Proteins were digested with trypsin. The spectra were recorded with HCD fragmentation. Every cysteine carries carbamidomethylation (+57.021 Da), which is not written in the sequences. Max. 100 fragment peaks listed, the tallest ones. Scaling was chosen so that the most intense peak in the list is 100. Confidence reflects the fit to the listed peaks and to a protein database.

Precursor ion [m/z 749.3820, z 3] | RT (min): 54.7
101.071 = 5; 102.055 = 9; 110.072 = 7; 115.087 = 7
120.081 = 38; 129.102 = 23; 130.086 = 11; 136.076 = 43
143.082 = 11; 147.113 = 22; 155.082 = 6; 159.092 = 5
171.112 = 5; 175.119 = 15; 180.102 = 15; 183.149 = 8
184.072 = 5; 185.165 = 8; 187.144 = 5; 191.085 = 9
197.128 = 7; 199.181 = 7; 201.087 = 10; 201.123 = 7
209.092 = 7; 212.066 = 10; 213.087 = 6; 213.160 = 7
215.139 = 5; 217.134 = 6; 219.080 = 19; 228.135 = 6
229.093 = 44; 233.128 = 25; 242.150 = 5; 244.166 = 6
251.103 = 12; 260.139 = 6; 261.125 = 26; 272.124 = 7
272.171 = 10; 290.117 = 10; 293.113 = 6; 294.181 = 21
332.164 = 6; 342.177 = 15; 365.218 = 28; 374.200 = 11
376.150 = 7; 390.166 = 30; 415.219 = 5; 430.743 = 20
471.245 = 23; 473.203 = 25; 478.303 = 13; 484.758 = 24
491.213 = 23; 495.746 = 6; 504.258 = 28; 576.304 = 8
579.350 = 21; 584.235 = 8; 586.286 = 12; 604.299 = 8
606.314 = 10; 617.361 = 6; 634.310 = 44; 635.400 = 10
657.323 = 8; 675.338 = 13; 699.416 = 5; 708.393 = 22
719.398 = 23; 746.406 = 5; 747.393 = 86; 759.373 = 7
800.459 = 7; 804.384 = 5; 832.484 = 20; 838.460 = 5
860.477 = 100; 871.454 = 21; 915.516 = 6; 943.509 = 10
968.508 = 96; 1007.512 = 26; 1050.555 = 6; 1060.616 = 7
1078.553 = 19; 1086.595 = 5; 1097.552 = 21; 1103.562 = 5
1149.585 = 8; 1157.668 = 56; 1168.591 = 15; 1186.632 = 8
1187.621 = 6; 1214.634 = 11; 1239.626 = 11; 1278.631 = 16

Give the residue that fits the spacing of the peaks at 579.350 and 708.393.
Here the gap is 129.043, a match for glutamate (E) with its residue mass of 129.043.

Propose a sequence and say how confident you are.
  RWQYLLM[Oxidation]AAEPYETIAFK: 0.99

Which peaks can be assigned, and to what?
101.071 -> Imm-Q, 102.055 -> Imm-E, 115.087 -> int. AA-CO, 120.081 -> Imm-F, 129.102 -> y1-H2O, 130.086 -> y1-NH3, 136.076 -> Imm-Y, 143.082 -> int. AA, 147.113 -> y1, 159.092 -> Imm-W, 187.144 -> int. TI-CO, 191.085 -> int. M[Oxidation]A-CO, 197.128 -> int. TI-H2O, 201.087 -> int. AE, 215.139 -> int. TI, 219.080 -> int. M[Oxidation]A, 261.125 -> int. LM[Oxidation], 272.124 -> int. AAE, 290.117 -> int. M[Oxidation]AA, 293.113 -> int. YE, 294.181 -> y2, 332.164 -> int. LM[Oxidation]A, 365.218 -> y3, 374.200 -> b5 2+, 390.166 -> int. EPY, 415.219 -> int. ETIA, 430.743 -> b6 2+, 471.245 -> b3, 478.303 -> y4, 484.758 -> y8 2+, 491.213 -> int. PYET, 495.746 -> b7-NH3 2+, 504.258 -> b7 2+, 579.350 -> y5, 604.299 -> int. PYETI, 606.314 -> a4, 634.310 -> b4, 675.338 -> int. PYETIA, 708.393 -> y6, 719.398 -> a5, 747.393 -> b5, 832.484 -> a6, 860.477 -> b6, 871.454 -> y7, 943.509 -> b7-CH4SO, 968.508 -> y8, 1007.512 -> b7, 1050.555 -> a8, 1078.553 -> b8, 1097.552 -> y9, 1149.585 -> b9, 1168.591 -> y10, 1214.634 -> b10-CH4SO, 1239.626 -> y11, 1278.631 -> b10

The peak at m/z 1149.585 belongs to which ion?
m/z 1149.585 = b9; the first 9 residues (RWQYLLMAA), charge 1+.

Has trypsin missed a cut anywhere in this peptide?
The peptide has 1, after R1.

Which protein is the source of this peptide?
Splicing factor 3A subunit 2 (SF3A2, Q15428, Homo sapiens), residues 165 to 182.